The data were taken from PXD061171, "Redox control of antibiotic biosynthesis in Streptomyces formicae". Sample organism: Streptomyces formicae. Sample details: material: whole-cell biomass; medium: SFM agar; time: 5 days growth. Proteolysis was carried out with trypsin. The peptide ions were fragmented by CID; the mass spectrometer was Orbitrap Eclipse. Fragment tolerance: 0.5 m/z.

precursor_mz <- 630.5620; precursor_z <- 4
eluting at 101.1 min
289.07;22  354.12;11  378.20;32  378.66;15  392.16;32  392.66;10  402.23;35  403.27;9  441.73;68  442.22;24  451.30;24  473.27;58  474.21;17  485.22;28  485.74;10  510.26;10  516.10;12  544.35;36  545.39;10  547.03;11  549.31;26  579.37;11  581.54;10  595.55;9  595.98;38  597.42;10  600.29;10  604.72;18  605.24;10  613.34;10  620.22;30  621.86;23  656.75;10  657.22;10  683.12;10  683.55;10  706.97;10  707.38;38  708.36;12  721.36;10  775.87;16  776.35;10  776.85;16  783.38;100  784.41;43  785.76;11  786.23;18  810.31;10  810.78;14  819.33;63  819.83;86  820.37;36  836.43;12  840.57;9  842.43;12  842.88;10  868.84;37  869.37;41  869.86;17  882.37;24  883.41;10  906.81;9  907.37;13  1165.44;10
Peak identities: 289.07 [y2]; 402.23 [y3]; 403.27 [y3 13C]; 473.27 [y4]; 474.21 [y4 13C]; 544.35 [y5]; 545.39 [y5 13C]; 620.22 [b2]; 707.38 [y6]; 708.36 [y6 13C]; 721.36 [b9++]; 775.87 [y13++]; 776.85 [b10-H2O++]; 783.38 [b3]; 784.41 [b3 13C]; 785.76 [b10++]; 819.83 [y14++]; 836.43 [y7]; 842.43 [b11++]; 869.37 [y15++]; 882.37 [b4]; 883.41 [b4 13C]; 907.37 [b12++]
Candidate: [TMTpro]-EWYVSDDIEELEYAALNR
Certainty: 0.99
Modified residues: a TMTpro tag on the N-terminus
Calculated monoisotopic mass: 2518.2188 Da
Explained intensity: 47%
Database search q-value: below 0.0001
Protein: Uncharacterized protein (KY5_3167c, A0A291Q9M7)
Residues: 37-54
Taxon: Streptomyces formicae
Observed mass: 2518.219 Da
Order not fixed by the main ion series: E1-W2, D6-E9, N17-R18